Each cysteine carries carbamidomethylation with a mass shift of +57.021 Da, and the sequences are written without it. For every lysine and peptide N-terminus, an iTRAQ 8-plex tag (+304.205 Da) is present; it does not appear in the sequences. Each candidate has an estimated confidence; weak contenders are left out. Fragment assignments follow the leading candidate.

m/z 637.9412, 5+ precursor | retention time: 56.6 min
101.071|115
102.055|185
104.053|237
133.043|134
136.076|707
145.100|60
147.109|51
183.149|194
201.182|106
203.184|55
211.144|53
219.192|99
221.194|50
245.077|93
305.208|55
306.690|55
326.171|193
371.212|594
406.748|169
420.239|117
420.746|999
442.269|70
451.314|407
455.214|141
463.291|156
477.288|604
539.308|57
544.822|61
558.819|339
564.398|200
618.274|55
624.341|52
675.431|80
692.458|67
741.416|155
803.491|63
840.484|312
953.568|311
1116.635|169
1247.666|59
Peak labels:
* 451.314 = y1 +K
* 564.398 = y2 +L
* 692.458 = y3 +Q
* 442.269 = b1 +H
* 306.690 = b3^2 +GL
* 741.416 = b4 +E
* 371.212 = b4^2
* 840.484 = b5 +V
* 420.746 = b5^2
* 953.568 = b6 +I
* 477.288 = b6^2
* 1116.635 = b7 +Y
* 558.819 = b7^2
* 1247.666 = b8 +M
* 624.341 = b8^2
* 675.431 = y3-NH3
* 803.491 = y4-NH3
* 183.149 = int. PI-CO
* 211.144 = int. PI
* 245.077 = int. DE
* 326.171 = int. PID
* 455.214 = int. EPID
* 618.274 = int. PIDEY
* 101.071 = Imm-Q
* 102.055 = Imm-E
* 104.053 = Imm-M
* 133.043 = Imm-C(cam)
* 136.076 = Imm-Y
Candidate peptides:
1) HGLEVIYMIEPIDEYCVQQLK: 99%
Calculated monoisotopic mass: 3184.6762 Da
Explained intensity: 87%
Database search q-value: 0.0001
Residues the ladder does not order: G2-L3, I9-Q18

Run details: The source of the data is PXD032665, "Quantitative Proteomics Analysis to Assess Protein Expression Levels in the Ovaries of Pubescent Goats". In terms of species, the sample is from Capra hircus. Sample conditions: strain: Anhui white goat; material: ovary; itraq mix: prepubertal and pubertal ovaries. Enzymatic digestion was performed using trypsin. Measured on Q Exactive HF.